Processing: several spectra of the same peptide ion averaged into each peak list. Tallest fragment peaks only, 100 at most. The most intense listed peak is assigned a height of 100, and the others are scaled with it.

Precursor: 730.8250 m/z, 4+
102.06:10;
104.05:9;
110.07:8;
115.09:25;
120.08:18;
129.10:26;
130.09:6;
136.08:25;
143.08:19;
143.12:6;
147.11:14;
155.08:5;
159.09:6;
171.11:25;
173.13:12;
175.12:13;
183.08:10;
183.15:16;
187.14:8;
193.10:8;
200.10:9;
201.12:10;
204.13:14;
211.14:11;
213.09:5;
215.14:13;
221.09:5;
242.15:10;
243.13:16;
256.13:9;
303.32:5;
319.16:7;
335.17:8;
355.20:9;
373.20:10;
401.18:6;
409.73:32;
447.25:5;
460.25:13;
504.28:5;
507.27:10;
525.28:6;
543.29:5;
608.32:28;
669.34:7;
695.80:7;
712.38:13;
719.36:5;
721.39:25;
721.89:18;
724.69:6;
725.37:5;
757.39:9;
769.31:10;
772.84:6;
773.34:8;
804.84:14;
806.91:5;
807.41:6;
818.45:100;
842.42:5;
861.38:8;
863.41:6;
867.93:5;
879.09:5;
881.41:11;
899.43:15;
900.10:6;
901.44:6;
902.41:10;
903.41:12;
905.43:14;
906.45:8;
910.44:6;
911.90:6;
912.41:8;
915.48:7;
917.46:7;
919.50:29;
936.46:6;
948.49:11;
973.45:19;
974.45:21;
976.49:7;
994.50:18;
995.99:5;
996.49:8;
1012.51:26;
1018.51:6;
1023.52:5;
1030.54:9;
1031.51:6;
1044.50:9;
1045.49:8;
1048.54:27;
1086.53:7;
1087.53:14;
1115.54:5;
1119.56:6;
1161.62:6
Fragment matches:
y1 147.11
y2 204.13
y3 319.16
y4 447.25
y6 757.39
y8 973.45
y9 1044.50
y10 1115.54
y12^2 695.80
y13^2 769.31
y14^2 804.84
y15^2 861.38
b2 143.08
b3 200.10
b9 905.43
b10 1018.51
y1-H2O 129.10
y1-NH3 130.09
y14-CH4SO^2 772.84
a2 115.09
imm E 102.06
imm M 104.05
imm F 120.08
imm Y 136.08
y14-CH4SO^2 iso1 773.34
b9 iso1 906.45
y8 iso1 974.45
y9 iso1 1045.49
Best hit: AAGYELGKDIT(ph)LAM(ox)DC(cam)AASEFYKDGK [fairly confident]; AAGY(ph)ELGKDITLAM(ox)DC(cam)AASEFYKDGK [doubtful]
These differ only in where the modification sits.
Monoisotopic mass: 2919.2708 Da | Taxon: Escherichia coli | Residues whose order the peaks leave open: Y4-D9, D15-C16, S19-E20, F21-Y22

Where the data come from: Organism of origin: Escherichia coli. The data were collected using HCD fragmentation.